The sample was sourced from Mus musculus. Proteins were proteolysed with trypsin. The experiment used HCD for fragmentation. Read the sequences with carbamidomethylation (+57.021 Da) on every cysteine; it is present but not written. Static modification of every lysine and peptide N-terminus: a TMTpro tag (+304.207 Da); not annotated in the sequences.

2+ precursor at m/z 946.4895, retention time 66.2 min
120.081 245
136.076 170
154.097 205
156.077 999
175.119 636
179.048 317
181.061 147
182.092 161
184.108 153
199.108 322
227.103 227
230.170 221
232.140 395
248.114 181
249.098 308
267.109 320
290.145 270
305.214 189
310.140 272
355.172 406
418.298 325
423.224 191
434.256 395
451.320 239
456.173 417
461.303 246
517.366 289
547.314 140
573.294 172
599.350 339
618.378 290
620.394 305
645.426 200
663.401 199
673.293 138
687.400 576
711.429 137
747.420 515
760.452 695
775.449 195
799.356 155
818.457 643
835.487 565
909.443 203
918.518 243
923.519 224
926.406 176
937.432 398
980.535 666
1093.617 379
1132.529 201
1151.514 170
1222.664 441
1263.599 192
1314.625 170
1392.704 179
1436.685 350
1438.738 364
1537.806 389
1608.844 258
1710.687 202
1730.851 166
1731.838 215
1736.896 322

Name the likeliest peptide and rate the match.
LVQDYGLESEVAQH, 99%

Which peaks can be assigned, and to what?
{"156.077": "y1", "760.452": "b4", "980.535": "b6", "1222.664": "b8", "355.172": "y3", "1537.806": "b11", "1093.617": "b7", "1438.738": "b10", "418.298": "b1", "1736.896": "b13", "267.109": "y2-NH3", "517.366": "b2", "1608.844": "b12", "923.519": "b5", "1132.529": "y10", "645.426": "b3", "305.214": "cleaved tag", "136.076": "immonium Y", "799.356": "y7"}